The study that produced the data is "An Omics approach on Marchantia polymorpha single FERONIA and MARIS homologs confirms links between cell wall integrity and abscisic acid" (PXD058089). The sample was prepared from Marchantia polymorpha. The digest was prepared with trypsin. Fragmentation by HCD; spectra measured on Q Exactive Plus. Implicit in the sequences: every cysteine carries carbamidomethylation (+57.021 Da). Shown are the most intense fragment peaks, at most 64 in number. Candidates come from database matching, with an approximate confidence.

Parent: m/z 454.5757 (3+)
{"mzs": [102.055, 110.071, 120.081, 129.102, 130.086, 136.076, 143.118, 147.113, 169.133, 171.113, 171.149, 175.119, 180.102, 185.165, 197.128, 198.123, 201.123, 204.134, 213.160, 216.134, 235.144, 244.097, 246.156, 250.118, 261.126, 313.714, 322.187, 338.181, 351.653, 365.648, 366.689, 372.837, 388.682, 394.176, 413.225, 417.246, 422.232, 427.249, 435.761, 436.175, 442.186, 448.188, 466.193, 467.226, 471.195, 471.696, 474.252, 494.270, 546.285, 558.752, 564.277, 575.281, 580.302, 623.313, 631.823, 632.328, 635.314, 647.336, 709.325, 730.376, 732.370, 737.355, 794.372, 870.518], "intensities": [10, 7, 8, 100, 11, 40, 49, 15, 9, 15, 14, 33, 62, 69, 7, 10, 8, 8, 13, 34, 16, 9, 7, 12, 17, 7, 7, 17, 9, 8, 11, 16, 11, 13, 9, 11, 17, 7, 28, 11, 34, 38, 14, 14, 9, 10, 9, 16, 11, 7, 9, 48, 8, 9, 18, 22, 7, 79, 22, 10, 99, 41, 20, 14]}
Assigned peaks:
y1	147.113
y3	394.176
y5	564.277
y6	635.314
y7	732.370
y7++	366.689
y9++	474.252
y11++	575.281
y12++	631.823
b2	213.160
y1-H2O	129.102
y1-NH3	130.086
y2-H2O	216.134
y12-NH3++	623.313
a2	185.165
y12++ isotope	632.328
Candidates:
* VLSDSKPAGLCSK - firm, 99%
Modifications: only the fixed ones
Elemental formula: C57H100N16O20S
Precursor mass error: +2.4 ppm
Bond coverage: 8 of 12
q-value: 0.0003
Measured neutral mass: 1360.705 Da
Residues the ladder does not order: S3-D4, S5-K6, G9-L10, C11-S12